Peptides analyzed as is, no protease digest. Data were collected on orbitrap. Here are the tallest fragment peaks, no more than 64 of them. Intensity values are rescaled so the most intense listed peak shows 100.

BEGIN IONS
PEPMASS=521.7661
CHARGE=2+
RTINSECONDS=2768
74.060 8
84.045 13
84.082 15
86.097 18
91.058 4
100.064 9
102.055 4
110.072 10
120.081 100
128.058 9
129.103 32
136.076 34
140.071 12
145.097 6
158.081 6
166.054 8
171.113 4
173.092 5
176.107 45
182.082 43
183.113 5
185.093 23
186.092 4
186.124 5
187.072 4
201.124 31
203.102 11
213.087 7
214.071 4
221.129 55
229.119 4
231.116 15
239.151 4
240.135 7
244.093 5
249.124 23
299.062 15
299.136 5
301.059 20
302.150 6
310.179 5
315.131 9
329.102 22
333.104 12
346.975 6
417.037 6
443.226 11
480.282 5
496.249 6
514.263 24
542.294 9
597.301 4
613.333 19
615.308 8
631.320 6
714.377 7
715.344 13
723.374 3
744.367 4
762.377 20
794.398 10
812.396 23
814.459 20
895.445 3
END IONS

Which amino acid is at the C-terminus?
Tyrosine (Y).

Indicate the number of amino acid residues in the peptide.
9 residues long.

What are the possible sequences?
- FTADQKAVY (0.99)

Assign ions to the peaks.
y1 (182.08), y4 (480.28), y6 (723.37), y7 (794.40), y8 (895.45), b2 (249.12), b7 (762.38), b2-H2O (231.12), b3-H2O (302.15), b7-H2O (744.37), a2 (221.13), int. ADQ (315.13), int. ADQK (443.23), T immonium (74.06), Q-NH3 immonium (84.05), K-NH3 immonium (84.08), F immonium (120.08), Y immonium (136.08)

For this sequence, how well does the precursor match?
The mass error is +4.3 ppm, as the calculated m/z is 521.7638.

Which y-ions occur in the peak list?
y1, y4, y6, y7 and y8.

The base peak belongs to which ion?
Ion F immonium is the peak at m/z 120.081: the immonium ion of phenylalanine.

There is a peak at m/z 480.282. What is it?
The annotation at m/z 480.282 is y4, which stands for the last 4 residues (KAVY), charge 1+.